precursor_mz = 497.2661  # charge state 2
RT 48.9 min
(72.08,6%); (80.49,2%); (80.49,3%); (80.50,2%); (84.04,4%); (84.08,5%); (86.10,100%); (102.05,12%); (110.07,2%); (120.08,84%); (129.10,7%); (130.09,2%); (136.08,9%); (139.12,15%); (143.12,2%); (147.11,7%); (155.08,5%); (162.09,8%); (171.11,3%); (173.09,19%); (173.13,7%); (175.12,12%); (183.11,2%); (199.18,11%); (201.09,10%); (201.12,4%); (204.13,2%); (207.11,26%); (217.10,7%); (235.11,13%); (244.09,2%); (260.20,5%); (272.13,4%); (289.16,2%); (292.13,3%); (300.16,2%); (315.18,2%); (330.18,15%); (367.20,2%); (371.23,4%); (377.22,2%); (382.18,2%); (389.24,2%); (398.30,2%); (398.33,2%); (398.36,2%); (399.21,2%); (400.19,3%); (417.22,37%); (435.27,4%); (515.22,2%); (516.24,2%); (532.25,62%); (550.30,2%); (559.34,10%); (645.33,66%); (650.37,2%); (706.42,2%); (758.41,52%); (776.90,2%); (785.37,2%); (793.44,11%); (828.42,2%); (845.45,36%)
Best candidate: AESFGIELK - 0.99
Calculated monoisotopic mass: 992.5179 Da | Precursor error: -0.2 ppm | Matched intensity: 39% | Bond coverage: 6 of 8 | From protein: Putative cop-coated vesicle membrane protein P24 (Emp24/gp25l family) (G4V867) | Protein positions: 150-158 | Taxon: Schistosoma mansoni | Precursor neutral mass: 992.518 Da
Peak labels:
y1+: 147.11
y2+: 260.20
y3+: 389.24
y5+: 559.34
y6+: 706.42
y7+: 793.44
b2+: 201.09
y1-H2O+: 129.10
y1-NH3+: 130.09
y3-H2O+: 371.23
a2+: 173.09
internal SFG: 292.13
internal GIE: 300.16
immonium E-H2O: 84.04
immonium K-NH3: 84.08
immonium L/I: 86.10
immonium E: 102.05
immonium F: 120.08

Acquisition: Species sampled: Schistosoma mansoni. Sample conditions: material: esophageal fragment of adult worm; time: adult, 45 days after mouse infection. Enzymatic digestion was performed using trypsin. Measured on Q Exactive HF.